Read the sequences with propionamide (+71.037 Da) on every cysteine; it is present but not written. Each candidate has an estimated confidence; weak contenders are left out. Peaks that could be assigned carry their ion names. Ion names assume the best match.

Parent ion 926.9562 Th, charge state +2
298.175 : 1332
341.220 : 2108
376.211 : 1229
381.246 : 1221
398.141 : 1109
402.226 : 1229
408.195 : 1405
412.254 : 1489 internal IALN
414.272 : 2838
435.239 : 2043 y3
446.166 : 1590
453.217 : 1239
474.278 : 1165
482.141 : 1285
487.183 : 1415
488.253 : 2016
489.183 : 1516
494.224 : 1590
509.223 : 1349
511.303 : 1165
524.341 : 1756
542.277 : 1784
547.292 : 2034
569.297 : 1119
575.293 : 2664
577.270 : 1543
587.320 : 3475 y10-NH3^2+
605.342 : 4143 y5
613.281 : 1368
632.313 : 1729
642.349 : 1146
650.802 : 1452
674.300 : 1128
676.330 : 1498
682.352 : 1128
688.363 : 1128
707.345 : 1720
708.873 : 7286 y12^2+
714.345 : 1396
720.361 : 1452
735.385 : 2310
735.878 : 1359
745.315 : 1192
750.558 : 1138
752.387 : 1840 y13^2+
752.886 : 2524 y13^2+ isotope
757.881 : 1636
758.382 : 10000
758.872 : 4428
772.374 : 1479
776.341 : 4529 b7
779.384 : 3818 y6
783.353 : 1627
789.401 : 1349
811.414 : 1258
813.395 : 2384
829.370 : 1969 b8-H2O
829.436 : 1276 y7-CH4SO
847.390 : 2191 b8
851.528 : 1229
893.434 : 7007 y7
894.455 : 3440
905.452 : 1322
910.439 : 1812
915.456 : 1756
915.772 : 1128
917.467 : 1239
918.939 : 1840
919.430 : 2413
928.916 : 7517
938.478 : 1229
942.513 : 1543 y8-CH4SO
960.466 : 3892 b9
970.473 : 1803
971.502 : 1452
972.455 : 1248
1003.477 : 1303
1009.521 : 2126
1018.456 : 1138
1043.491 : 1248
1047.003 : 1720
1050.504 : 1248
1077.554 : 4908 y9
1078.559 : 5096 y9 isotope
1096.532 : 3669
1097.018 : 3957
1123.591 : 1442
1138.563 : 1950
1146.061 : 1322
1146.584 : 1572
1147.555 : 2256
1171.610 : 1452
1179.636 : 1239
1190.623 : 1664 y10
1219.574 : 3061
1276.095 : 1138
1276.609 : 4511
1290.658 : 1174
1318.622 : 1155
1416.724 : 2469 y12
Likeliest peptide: GYESPEIALNCGIM[Oxidation]LR (confidence 0.99)
Modifications: oxidation on M14
Elemental formula: C79H129N21O26S2
Monoisotopic mass: 1851.8859 Da
Precursor mass error: +6.4 ppm
Bonds covered: 9 of 15
Protein match: Calcium-binding protein 39 (CAB39, Q9Y376)
Species: Homo sapiens

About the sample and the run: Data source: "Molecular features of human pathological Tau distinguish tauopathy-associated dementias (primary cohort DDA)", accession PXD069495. The sample was taken from Homo sapiens. Experimental condition: material: cerebral cortex; clinical group: chronic traumatic encephalopathy; extract: sarkosyl-insoluble fraction. Proteolytic enzyme: trypsin. The measurements were made on timsTOF Pro.